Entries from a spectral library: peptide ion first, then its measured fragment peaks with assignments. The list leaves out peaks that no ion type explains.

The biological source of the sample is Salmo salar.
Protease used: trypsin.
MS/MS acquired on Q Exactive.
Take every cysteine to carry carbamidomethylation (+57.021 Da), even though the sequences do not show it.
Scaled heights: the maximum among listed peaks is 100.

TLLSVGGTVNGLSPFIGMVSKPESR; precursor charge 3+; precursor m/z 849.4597
picco 1719.892 int. 13 (y16 13C)
picco 1718.893 int. 9 (y16)
picco 1604.850 int. 14 (y15)
picco 1547.810 int. 4 (y14)
picco 1434.744 int. 66 (y13)
picco 1417.733 int. 4 (y13-17)
picco 1347.710 int. 100 (y12)
picco 1250.647 int. 10 (y11)
picco 1103.583 int. 24 (y10)
picco 1066.549 int. 5 (y21^2+)
picco 1017.037 int. 15 (y20^2+)
picco 990.505 int. 85 (y9)
picco 933.475 int. 15 (y8)
picco 802.441 int. 23 (y7)
picco 717.873 int. 20 (y13^2+)
picco 703.374 int. 38 (y6)
picco 686.353 int. 4 (y6-17)
picco 674.361 int. 25 (y12^2+)
picco 616.343 int. 15 (y5)
picco 488.247 int. 79 (y4)
picco 415.252 int. 12 (b4)
picco 397.245 int. 34 (b4-18)
picco 372.188 int. 5 (int. GTVN)
picco 332.161 int. 8 (int. SPF)
picco 328.221 int. 18 (b3)
picco 262.151 int. 28 (y2)
picco 245.128 int. 13 (y2-17)
picco 227.175 int. 39 (int. LL)
picco 215.139 int. 96 (b2)
picco 199.181 int. 32 (int. LL-28)
picco 187.144 int. 96 (a2)
P(correct): 0.99